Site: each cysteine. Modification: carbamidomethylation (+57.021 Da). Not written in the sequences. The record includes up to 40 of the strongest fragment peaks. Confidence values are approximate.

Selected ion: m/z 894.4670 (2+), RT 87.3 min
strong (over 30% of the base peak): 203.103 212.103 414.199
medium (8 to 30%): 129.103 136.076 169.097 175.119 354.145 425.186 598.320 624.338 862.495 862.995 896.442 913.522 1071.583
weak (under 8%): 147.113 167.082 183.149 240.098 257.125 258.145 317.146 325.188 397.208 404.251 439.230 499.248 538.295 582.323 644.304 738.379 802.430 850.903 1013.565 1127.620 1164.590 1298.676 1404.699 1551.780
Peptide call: FSTSGLSISGLNPLPNPS
Estimated probability: 0.90
Close rivals: n/a
PTMs: none
Elemental formula: C79H126N20O27
Monoisotopic mass: 1786.9101 Da
Intensity explained: 41%
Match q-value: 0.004
From protein: Alpha-internexin (INA, Q16352)
Residues: 407-424
Protein's organism: Homo sapiens
Termini: one end was not made by the enzyme
Order taken from the database: F1-L11, P13-L14, P17-S18
Annotated peaks: {"203.10": "y2", "258.15": "int(SGL)", "317.15": "y3", "325.19": "int(LNP)", "414.20": "y4", "624.34": "y6", "738.38": "y7", "1164.59": "b12"}

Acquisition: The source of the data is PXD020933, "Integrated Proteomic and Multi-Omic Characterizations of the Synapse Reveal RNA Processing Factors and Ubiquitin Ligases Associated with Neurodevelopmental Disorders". Species listed for the study: Homo sapiens and Mus musculus. The study maps the composition of the excitatory synapse by proteomics of postsynaptic density (PSD) preparations from human iPSC-derived induced neurons and third-trimester fetal human cortex. It also maps the interactors of the neurodevelopmental disorder proteins CUL3 and DDX3X by immunoprecipitation from adult mouse cortex, with IgG as control. Recorded for this sample: strain: hiPSC-derived induced neurons; material: induced neurons; time: 3 weeks; extract: postsynaptic density fraction. The protease here was trypsin. MS/MS on Q Exactive, fragmentation by HCD.